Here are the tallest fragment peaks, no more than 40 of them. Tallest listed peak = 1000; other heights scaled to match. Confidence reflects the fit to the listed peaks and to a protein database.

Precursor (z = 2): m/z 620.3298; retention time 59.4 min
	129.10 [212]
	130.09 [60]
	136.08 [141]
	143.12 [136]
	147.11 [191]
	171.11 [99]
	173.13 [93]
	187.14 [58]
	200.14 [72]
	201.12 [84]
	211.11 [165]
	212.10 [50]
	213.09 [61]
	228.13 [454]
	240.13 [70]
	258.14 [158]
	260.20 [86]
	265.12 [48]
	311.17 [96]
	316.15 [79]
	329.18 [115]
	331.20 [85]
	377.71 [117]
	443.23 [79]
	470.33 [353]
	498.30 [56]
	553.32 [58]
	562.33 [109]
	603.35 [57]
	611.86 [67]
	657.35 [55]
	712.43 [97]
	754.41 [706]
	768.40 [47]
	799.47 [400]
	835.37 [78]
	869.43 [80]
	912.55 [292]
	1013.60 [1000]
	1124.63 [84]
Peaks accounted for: 147.11 is y1; 331.20 is y3; 657.35 is y6; 329.18 is y6++; 754.41 is y7; 377.71 is y7++; 869.43 is y8; 171.11 is b2; 258.14 is b3; 129.10 is y1-H2O; 130.09 is y1-NH3; 240.13 is b3-H2O; 143.12 is a2; 316.15 is SLD internal
Peptide candidates:
1) GLSLDPPTQPSK (99%)
Mods: none; Calculated mass: 1238.6507 Da; Mass error: -4.5 ppm; Explained intensity: 34%; Backbone bonds with an ion: 7 of 11; Residues the ladder does not order: G1-L2, P7-Q9, P10-S11
Another precursor seems to contribute: VQTLSNQPLLK (2+, m/z 620.86): 228.13 is b2; 260.20 is y2; 470.33 is y4; 712.43 is y6; 799.47 is y7; 912.55 is y8; 1013.60 is y9

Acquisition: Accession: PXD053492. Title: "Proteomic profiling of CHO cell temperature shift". The biological material was derived from Cricetulus griseus. The sample: strain: CHO-K1 (monoclonal antibody producing); material: cells; medium: SFM-II; treatment: temperature shift to 31 °C. Proteins were cut into peptides with trypsin. Instrument = Orbitrap Eclipse; fragmentation = HCD.